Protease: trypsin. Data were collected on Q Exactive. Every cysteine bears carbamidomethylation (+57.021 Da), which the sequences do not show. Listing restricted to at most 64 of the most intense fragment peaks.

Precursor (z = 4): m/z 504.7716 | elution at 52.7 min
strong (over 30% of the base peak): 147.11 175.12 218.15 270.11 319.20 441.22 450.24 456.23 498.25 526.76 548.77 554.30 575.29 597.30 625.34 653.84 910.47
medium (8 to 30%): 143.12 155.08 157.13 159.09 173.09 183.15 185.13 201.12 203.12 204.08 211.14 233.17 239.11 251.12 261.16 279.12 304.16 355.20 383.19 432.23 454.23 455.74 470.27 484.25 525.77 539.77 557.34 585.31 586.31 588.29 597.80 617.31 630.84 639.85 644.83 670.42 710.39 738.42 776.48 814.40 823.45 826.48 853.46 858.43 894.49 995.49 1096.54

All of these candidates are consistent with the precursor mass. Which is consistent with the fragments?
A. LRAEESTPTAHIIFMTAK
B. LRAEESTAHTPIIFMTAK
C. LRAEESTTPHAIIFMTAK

The peptide is LRAEESTAHTPIIFMTAK (B).

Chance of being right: 99%
Assignments: y5 597.30, b10(2+) 548.77, y3 319.20, y1 147.11, y4 450.24, b12(2+) 653.84, b9(2+) 498.25, y2 218.15, b8 858.43, y6 710.39, b11-H2O(2+) 588.29, b4 470.27, b12-H2O(2+) 644.83, b10-H2O(2+) 539.77, y2-NH3 201.12, y4-H2O 432.23, b9 995.49, b10 1096.54